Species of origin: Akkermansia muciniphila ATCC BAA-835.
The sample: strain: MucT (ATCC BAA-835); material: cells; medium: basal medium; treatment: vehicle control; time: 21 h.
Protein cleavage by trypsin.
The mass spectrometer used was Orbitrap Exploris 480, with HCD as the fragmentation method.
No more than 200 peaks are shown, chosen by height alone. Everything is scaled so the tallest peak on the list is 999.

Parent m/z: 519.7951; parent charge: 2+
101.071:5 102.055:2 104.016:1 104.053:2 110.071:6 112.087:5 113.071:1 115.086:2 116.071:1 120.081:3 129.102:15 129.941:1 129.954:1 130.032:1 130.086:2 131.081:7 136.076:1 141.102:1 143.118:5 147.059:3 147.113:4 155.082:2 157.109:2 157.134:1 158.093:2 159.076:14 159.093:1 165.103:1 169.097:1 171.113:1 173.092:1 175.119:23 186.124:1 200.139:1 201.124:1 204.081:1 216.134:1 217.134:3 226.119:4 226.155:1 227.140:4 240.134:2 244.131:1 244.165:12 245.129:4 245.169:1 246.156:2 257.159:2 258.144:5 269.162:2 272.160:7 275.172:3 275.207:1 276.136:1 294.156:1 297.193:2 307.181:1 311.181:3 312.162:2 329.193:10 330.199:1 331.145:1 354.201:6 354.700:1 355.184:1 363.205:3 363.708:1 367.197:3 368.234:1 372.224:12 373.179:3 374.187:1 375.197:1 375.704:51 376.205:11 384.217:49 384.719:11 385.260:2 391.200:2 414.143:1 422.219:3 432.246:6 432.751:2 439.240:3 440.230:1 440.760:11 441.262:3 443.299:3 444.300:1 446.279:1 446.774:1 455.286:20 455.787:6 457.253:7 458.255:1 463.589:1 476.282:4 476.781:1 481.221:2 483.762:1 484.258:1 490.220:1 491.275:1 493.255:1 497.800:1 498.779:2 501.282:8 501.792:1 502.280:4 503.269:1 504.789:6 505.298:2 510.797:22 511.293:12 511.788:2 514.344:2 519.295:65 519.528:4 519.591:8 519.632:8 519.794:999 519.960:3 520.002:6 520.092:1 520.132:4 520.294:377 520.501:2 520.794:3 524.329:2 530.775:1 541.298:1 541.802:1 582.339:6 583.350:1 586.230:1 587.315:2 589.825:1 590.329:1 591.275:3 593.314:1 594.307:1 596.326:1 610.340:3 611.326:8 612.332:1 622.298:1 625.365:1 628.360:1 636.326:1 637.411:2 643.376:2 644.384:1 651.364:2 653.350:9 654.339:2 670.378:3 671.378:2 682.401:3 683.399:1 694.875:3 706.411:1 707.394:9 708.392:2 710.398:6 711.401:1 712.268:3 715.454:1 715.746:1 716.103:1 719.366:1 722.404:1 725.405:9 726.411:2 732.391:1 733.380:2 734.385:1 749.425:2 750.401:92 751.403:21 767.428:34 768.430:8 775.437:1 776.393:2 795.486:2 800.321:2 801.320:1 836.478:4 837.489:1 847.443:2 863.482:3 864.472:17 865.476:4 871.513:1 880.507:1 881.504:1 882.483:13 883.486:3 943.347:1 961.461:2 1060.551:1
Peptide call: SAIPGRQPGR [very high]
Theoretical neutral mass: 1037.5730 Da; Precursor mass error: +2.5 ppm; Intensity explained: 65%; Bond coverage: 8 of 9; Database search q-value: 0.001; Taxon: Akkermansia muciniphila; Observed mass: 1037.576 Da; Peptide ends: one end was not made by the enzyme
Peaks accounted for:
- 101.071: Imm-Q
- 112.087: Imm-R-NH3
- 131.081: a2
- 155.082: internal-PG
- 157.109: y1-H2O
- 158.093: y1-NH3
- 159.076: b2
- 175.119: y1
- 226.119: internal-QP
- 244.165: a3
- 245.169: a3 13C
- 272.160: b3
- 307.181: y5^2
- 311.181: y3-H2O
- 312.162: y3-NH3
- 329.193: y3
- 330.199: y3 13C
- 375.704: y7-NH3^2
- 376.205: y7-NH3^2 13C
- 384.217: y7^2
- 384.719: y7^2 13C
- 432.246: y8-NH3^2
- 432.751: y8-NH3^2 13C
- 439.240: y4-H2O
- 440.230: y4-NH3
- 440.760: y8^2
- 441.262: y8^2 13C
- 457.253: y4
- 458.255: y4 13C
- 476.282: y9^2
- 476.781: y9^2 13C
- 510.797: prec-H2O^2
- 519.794: prec^2
- 582.339: b6
- 593.314: internal-PGRQPG
- 596.326: y5-NH3
- 653.350: y6-NH3
- 670.378: y6
- 671.378: y6 13C
- 682.401: a7
- 683.399: a7 13C
- 710.398: b7
- 711.401: b7 13C
- 750.401: y7-NH3
- 751.403: y7-NH3 13C
- 767.428: y7
- 768.430: y7 13C
- 836.478: a9
- 837.489: a9 13C
- 847.443: b9-NH3
- 863.482: y8-NH3
- 864.472: b9
- 865.476: b9 13C
- 880.507: y8